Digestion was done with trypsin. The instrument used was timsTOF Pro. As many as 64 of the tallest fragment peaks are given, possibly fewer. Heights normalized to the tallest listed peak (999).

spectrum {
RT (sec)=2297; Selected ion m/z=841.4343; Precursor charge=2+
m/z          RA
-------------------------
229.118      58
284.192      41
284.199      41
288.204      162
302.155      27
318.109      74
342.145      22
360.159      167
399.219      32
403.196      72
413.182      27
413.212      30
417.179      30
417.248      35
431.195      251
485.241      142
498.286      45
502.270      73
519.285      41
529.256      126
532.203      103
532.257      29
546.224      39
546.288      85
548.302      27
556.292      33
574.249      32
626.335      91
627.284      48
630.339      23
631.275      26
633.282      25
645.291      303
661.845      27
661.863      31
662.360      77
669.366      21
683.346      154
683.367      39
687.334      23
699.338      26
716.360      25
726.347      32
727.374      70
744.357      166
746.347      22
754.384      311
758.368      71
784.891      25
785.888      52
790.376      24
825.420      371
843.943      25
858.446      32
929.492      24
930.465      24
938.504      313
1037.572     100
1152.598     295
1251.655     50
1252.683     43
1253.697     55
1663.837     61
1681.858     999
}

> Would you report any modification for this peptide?
No.

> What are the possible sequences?
LDMAVDVLAAHEEIR
Certainty: high, 99%

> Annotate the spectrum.
- 229.118: b2
- 288.204: y2
- 302.155: int. MAV
- 318.109: int. DMA
- 342.145: b3-H2O
- 360.159: b3
- 413.182: b4-H2O
- 413.212: y7(2+)
- 417.179: int. DMAV
- 417.248: y3
- 431.195: b4
- 519.285: y9(2+)
- 529.256: y4-NH3
- 546.288: y4
- 626.335: y11(2+)
- 627.284: b6-H2O
- 645.291: b6
- 661.863: y12(2+)
- 683.346: y5
- 716.360: a7
- 726.347: b7-H2O
- 727.374: y13(2+)
- 744.357: b7
- 754.384: y6
- 784.891: y14(2+)
- 825.420: y7
- 938.504: y8
- 1037.572: y9
- 1152.598: y10
- 1251.655: y11
- 1681.858: precursor

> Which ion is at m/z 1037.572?
m/z 1037.572 = y9; the last 9 residues (VLAAHEEIR), charge 1+.

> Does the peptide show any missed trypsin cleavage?
The peptide contains none.